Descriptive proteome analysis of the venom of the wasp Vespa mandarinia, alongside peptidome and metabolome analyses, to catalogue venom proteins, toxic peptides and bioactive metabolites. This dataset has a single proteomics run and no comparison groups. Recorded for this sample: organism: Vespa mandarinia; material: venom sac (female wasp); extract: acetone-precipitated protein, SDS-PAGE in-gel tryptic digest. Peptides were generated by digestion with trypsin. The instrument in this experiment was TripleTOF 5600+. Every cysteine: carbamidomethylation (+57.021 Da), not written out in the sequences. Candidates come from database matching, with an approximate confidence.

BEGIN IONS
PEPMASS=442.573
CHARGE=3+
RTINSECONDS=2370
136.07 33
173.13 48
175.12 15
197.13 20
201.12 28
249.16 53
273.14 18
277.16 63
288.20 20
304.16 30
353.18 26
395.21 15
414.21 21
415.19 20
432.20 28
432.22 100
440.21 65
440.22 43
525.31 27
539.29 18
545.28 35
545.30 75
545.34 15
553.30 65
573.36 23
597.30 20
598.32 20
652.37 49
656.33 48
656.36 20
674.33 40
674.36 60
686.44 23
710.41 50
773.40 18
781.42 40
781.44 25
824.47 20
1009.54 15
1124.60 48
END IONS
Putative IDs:
1. YLYLVELQER: 99%
Mods: none
Monoisotopic mass: 1324.7027 Da
Backbone bonds with an ion: 7 of 9
Measured neutral mass: 1324.697 Da
Fragment matches: 304.16: y2+ | 432.22: y3+ | 545.30: y4+ | 674.33: y5+ | 277.16: b2+ | 440.22: b3+ | 553.30: b4+ | 652.37: b5+ | 781.42: b6+ | 414.21: y3-H2O+ | 415.19: y3-NH3+ | 656.33: y5-H2O+ | 249.16: a2+